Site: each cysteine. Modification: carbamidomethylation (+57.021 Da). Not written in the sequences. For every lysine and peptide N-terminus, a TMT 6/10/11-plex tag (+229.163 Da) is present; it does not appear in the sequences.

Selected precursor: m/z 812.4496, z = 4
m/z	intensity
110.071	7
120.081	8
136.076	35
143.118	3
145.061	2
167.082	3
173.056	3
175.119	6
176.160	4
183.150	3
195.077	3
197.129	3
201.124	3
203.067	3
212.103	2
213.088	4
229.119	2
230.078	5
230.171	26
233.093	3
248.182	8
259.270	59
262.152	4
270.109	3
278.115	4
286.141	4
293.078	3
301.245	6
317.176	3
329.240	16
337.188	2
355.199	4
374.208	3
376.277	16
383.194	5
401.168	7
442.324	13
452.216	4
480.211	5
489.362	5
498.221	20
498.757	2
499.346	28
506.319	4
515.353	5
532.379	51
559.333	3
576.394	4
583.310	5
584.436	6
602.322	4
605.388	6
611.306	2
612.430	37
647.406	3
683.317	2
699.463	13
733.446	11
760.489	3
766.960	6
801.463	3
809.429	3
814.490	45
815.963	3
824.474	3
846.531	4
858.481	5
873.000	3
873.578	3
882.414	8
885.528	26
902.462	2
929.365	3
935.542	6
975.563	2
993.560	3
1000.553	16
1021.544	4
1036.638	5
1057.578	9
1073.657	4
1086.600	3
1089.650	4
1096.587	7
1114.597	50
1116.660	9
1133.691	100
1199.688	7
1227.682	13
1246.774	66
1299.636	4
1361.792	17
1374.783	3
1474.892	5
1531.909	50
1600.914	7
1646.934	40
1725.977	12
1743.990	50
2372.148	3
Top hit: VIGISDANGGLYNPDGLDIPYLLDKR
Match confidence: 50%
Next best: VIGISDANGGLYNPDGIDIPYLLDKR [50%]
Leucine and isoleucine cannot be told apart here.
Precursor neutral mass: 3245.769 Da
Fragment matches (top candidate):
175.119	y1
532.379	y2
647.406	y3
760.489	y4
873.578	y5
1036.638	y6
1133.691	y7
1246.774	y8
1361.792	y9
1474.892	y10
1531.909	y11
1646.934	y12
1743.990	y13
329.240	b1
442.324	b2
499.346	b3
612.430	b4
699.463	b5
814.490	b6
885.528	b7
515.353	y2-NH3
1116.660	y7-NH3
1725.977	y13-H2O
1096.587	b10-NH3
301.245	a1
584.436	a4
145.061	internal-DG-CO
173.056	internal-DG
201.124	internal-IS
203.067	internal-SD
212.103	internal-NP
213.088	internal-PD
229.119	internal-LD
270.109	internal-PDG
278.115	internal-YN
286.141	internal-DGL
374.208	internal-IPY
383.194	internal-PDGL
401.168	internal-DGLD
498.221	internal-PDGLD
602.322	internal-PYLLD
611.306	internal-PDGLDI
136.076	immonium Y
230.171	cleaved tag
Apparently also in the isolation window: LYVQIM[+15.9949]PLEDANTYRFDPFDVTK, charge 4, m/z 813.18; its peaks: y1 376.277, b2 506.319, y3 576.394, b3 605.388, b4 733.446, b5 846.531, y6 935.542

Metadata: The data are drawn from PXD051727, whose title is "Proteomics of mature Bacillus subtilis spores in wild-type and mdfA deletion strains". The sample analysed here came from Bacillus subtilis PY79. Sample details: strain: PY79; material: mature spores; extract: high pH reversed-phase peptide fraction; fraction: 5. Enzymatic digestion was performed using trypsin. Measured on Orbitrap Fusion.